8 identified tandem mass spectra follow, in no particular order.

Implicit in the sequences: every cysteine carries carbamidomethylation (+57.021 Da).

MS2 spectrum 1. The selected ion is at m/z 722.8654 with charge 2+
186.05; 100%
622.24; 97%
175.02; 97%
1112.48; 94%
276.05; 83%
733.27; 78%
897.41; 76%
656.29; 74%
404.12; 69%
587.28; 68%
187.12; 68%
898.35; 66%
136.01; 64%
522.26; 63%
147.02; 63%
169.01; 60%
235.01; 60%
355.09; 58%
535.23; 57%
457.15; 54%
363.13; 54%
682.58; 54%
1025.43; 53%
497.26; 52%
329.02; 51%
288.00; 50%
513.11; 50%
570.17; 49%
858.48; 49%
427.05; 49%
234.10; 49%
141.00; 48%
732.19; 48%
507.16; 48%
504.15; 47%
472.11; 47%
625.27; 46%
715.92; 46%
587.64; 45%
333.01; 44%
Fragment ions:
mz,ion
147.02,y1+ +K
535.23,y4+ +LQF
622.24,y5+ +S
897.41,y7+ +FQ
1025.43,y8+ +Q
513.11,y8++
1112.48,y9+ +S
186.05,b2+ +AN
333.01,b3+ +F
276.05,y2-H2O+
404.12,y3-H2O+
169.01,b2-NH3+
Shortlist:
1) ANFSQFQSLQFK (confidence 0.99)
Molecular formula: C67H97N17O19
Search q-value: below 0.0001

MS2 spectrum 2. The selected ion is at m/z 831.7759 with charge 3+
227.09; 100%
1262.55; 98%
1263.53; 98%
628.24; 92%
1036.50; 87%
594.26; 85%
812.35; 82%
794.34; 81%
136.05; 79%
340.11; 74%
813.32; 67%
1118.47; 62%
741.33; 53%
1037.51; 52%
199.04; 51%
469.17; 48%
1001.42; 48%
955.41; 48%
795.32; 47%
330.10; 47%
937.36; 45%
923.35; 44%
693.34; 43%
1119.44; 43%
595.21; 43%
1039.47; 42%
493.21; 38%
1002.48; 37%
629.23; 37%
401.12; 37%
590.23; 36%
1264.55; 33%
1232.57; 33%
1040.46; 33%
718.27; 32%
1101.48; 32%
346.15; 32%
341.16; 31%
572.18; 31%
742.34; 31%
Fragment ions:
mz,ion
346.15,y3+ +QAK
493.21,y4+ +F
594.26,y5+ +T
693.34,y6+ +V
794.34,y7+ +T
923.35,y8+ +E
1036.50,y9+ +L
1262.55,y11+ +PE
330.10,b3+ +TDL
401.12,b4+ +A
955.41,b9+
1118.47,b10+ +Y
1001.42,b18++
937.36,b9-H2O+
1101.48,b10-NH3+
136.05,imm Y
595.21,y5+ isotope
795.32,y7+ isotope
1037.51,y9+ isotope
1119.44,b10+ isotope
1263.53,y11+ isotope
Shortlist:
1) TDLAKPLESYLPELETVTFQAK (confidence 0.99)
Molecular formula: C114H181N25O37
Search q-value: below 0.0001

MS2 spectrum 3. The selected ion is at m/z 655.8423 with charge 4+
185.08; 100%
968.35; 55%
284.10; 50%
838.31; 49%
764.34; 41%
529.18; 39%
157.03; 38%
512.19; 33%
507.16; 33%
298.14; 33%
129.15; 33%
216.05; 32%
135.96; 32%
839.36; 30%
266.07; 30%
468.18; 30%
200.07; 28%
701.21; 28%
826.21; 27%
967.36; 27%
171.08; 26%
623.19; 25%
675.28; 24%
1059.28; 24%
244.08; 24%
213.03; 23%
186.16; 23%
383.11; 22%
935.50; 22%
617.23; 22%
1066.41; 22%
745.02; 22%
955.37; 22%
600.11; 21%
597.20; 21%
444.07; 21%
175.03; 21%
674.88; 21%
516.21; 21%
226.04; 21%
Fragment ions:
mz,ion
284.10,y2+ +HK
383.11,y3+ +V
512.19,y4+ +E
675.28,y5+ +Y
838.31,y6+ +Y
967.36,y7+ +E
1066.41,y8+ +V
955.37,y17++
185.08,b2+ +IA
298.14,b3+ +L
266.07,y2-H2O+
157.03,a2+
135.96,imm Y
839.36,y6+ isotope
Shortlist:
1) IALVVSKPTADSGLSDVEYYEVHK (confidence 0.90)
Molecular formula: C118H186N28O39
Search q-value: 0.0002

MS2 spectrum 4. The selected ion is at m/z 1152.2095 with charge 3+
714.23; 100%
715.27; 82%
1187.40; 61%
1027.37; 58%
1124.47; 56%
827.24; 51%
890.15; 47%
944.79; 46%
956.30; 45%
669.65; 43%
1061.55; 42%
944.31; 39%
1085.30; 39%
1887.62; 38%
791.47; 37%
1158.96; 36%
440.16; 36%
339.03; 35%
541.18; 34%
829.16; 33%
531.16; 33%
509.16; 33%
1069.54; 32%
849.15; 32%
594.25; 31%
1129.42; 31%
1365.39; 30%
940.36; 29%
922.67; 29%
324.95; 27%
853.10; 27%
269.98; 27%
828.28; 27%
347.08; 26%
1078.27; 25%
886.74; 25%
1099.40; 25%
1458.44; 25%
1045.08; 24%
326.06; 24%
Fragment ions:
mz,ion
714.23,y6+
827.24,y7+ +I
956.30,y8+ +E
1027.37,y9+ +A
1187.40,y10+ +C
594.25,y10++
1458.44,y13+ +SAL
1887.62,y17+
944.79,y17++
531.16,b5+
1078.27,b22++
886.74,y16-H2O++
853.10,b18-NH3++
Shortlist:
1) MKEAALAIANDPAGITPGDCSALCAEIGGYFDR (confidence 0.90)
Molecular formula: C147H232N40O50S3
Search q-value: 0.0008

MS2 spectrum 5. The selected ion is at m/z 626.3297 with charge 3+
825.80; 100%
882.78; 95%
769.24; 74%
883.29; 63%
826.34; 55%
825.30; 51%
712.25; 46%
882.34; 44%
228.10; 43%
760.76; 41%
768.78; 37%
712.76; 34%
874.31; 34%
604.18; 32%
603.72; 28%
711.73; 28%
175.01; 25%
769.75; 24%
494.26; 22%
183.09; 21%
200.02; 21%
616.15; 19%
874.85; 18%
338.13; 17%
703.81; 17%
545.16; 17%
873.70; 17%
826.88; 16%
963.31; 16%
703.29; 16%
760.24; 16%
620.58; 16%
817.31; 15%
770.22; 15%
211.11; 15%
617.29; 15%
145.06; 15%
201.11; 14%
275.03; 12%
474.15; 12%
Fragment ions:
mz,ion
175.01,y1+ +R
338.13,y2+ +Y
494.26,y3+ +R
604.18,y9++
712.25,y11++ +SE
769.24,y12++ +N
825.80,y13++ +L
882.78,y14++ +N
228.10,b2+ +IN
211.11,b2-NH3+
200.02,a2+
620.58,p-H2O+++
Shortlist:
1) INLNSELLEEIDRYR (confidence 0.99)
Molecular formula: C81H133N23O28
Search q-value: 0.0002

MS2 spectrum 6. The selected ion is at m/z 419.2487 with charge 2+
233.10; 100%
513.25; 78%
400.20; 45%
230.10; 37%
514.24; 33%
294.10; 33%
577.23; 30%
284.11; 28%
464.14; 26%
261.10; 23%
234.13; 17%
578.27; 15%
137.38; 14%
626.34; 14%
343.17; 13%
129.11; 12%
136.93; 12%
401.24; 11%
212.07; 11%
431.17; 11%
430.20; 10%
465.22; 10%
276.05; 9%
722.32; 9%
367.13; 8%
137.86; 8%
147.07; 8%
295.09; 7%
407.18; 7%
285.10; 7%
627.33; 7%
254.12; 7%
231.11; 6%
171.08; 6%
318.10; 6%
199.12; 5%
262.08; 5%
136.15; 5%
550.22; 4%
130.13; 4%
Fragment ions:
mz,ion
147.07,y1+ +K
294.10,y2+ +M[+15.9949]
407.18,y3+ +L
464.14,y4+ +G
577.23,y5+ +L
261.10,b2+ +FL
431.17,b4+ +LG
129.11,y1-H2O+
276.05,y2-H2O+
233.10,a2+
465.22,y4+ isotope
578.27,y5+ isotope
Shortlist:
1) FLLGLM[+15.9949]K (confidence 0.98)
Molecular formula: C40H68N8O9S
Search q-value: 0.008

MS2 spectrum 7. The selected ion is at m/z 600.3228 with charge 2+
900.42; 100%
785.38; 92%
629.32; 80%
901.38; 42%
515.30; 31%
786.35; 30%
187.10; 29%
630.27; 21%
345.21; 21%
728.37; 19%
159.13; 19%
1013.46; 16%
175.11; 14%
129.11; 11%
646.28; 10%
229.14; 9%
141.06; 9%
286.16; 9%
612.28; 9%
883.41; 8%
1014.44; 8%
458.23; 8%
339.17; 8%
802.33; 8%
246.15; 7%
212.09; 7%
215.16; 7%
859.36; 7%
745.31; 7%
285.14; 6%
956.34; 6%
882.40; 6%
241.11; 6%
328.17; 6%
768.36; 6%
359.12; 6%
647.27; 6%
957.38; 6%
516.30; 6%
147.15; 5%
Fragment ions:
mz,ion
175.11,y1+ +R
246.15,y2+ +A
345.21,y3+ +V
458.23,y4+ +I
515.30,y5+ +G
629.32,y6+ +N
728.37,y7+ +V
785.38,y8+ +G
900.42,y9+ +D
1013.46,y10+ +I
187.10,b2+ +GE
229.14,y2-NH3+
328.17,y3-NH3+
612.28,y6-NH3+
768.36,y8-NH3+
882.40,y9-H2O+
883.41,y9-NH3+
159.13,a2+
516.30,y5+ isotope
630.27,y6+ isotope
786.35,y8+ isotope
901.38,y9+ isotope
1014.44,y10+ isotope
Shortlist:
1) GEIDGVNGIVAR (confidence 0.99)
Molecular formula: C50H86N16O18
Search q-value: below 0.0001

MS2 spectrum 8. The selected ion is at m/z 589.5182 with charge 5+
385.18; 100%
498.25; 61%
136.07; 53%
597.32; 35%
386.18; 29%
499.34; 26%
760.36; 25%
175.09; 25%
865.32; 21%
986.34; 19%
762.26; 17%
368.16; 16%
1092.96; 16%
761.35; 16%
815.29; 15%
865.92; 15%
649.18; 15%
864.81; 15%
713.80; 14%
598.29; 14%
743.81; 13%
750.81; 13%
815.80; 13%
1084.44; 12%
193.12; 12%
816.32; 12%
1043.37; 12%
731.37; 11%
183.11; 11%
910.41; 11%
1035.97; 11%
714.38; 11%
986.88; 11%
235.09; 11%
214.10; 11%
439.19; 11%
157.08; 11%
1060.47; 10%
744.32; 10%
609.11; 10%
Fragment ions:
mz,ion
175.09,y1+ +R
385.18,y3+ +PI
193.12,y3++
498.25,y4+ +L
597.32,y5+ +V
760.36,y6+ +Y
910.41,y15++
1035.97,y17++ +HI
214.10,b2+ +VN
1092.96,b20++
157.08,y1-H2O+
368.16,y3-NH3+
439.19,b5-NH3+
136.07,imm Y
386.18,y3+ isotope
499.34,y4+ isotope
598.29,y5+ isotope
761.35,y6+ isotope
Shortlist:
1) VNGGQVMSTHIIARPHENLEYVLPIR (confidence 0.90)
Molecular formula: C130H211N39O37S
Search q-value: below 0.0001

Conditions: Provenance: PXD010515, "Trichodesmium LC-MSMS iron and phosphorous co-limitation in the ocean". This one is from Trichodesmium erythraeum IMS101. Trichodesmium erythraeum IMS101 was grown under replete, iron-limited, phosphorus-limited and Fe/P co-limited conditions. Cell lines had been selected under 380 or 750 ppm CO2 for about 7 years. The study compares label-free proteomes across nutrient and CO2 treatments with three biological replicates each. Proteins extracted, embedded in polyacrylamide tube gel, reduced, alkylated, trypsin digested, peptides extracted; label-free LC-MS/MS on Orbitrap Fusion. Proteins were digested with trypsin. Mass spectrometer: Orbitrap Fusion. Low-resolution MS/MS; allow 0.5 m/z on fragment masses.